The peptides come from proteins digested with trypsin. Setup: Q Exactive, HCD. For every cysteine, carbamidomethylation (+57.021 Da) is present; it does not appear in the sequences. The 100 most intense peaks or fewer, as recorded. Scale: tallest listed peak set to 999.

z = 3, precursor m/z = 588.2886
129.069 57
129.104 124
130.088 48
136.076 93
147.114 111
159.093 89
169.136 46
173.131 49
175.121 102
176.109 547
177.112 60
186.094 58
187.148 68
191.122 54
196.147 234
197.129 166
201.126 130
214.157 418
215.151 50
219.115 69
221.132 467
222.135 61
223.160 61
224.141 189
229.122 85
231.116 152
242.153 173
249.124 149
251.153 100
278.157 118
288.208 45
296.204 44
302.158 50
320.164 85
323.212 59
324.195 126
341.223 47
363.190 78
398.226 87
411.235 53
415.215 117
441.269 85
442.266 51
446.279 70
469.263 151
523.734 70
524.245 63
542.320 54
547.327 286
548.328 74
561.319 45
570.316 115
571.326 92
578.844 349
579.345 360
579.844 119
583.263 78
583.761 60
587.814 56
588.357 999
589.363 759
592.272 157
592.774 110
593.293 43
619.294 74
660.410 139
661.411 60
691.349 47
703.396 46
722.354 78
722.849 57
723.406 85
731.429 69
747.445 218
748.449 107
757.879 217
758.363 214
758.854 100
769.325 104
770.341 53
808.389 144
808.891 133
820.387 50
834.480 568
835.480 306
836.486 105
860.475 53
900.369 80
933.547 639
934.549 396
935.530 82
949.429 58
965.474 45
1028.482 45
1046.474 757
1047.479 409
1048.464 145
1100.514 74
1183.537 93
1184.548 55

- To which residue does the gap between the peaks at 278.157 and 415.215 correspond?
  The step is 137.058; histidine (H) has residue mass 137.059 and matches it.

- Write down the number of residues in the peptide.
  It contains 14 residues.

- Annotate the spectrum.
  y1-H2O = 129.104; y1-NH3 = 130.088; y1 = 147.114; a2 = 221.132; a2 iso1 = 222.135; b2-H2O = 231.116; b2 = 249.124; y2 = 278.157; b3-H2O = 302.158; b3 = 320.164; internal-FLH = 398.226; y3 = 415.215; internal-AFLH = 469.263; y8^2 = 523.734; y9-H2O^2 = 583.263; y9-H2O^2 iso1 = 583.761; y9^2 = 592.272; y9^2 iso1 = 592.774; y11^2 = 722.354; y11^2 iso1 = 722.849; y12^2 = 757.879; internal-PEEFEH = 769.325; y13^2 = 808.389; y13^2 iso1 = 808.891; y6 = 820.387; y7 = 949.429; y8-H2O = 1028.482; y8 = 1046.474; y8 iso1 = 1047.479; y9 = 1183.537; y9 iso1 = 1184.548

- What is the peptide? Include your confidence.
  FTAFLHPEEFEHMK (99%)